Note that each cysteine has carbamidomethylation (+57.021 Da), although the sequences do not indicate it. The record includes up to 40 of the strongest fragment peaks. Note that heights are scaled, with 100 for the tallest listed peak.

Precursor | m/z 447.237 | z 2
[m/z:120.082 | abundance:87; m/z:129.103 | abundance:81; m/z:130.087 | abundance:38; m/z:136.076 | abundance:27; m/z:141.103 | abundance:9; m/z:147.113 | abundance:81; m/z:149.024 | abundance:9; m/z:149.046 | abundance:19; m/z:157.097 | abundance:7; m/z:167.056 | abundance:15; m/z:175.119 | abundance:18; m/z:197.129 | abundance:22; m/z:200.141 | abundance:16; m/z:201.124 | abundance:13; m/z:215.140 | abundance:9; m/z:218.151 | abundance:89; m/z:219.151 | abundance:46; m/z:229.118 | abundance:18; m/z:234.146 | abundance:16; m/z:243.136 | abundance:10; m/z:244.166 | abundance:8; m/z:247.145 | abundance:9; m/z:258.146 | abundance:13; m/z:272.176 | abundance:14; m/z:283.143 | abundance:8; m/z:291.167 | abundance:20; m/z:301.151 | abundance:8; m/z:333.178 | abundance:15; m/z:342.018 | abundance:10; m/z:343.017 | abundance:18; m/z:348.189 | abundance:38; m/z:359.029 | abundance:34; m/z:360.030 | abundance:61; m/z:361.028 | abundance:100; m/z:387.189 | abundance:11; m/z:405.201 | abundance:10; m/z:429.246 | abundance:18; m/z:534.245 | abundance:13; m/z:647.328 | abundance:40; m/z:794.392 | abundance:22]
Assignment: VFLEEEK (confidence 99%)
PTMs: none; Formula: C41H64N8O14; Backbone bonds with an ion: 5 of 6; Measured neutral mass: 892.459 Da
Ion assignments:
mz,ion
147.11,y1
405.20,y3
534.25,y4
647.33,y5
794.39,y6
247.15,b2
129.10,y1-H2O
130.09,y1-NH3
258.15,y2-H2O
387.19,y3-H2O
219.15,a2
120.08,imm F

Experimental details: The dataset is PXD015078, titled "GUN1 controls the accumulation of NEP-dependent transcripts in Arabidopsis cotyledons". Species: Arabidopsis thaliana. Experimental condition: strain: Col-0; genotype: wild type; material: seedlings (cotyledons); treatment: none (no lincomycin); time: 6 days after sowing; extract: soluble protein fraction. Proteins were proteolysed with trypsin. Measured on Q Exactive.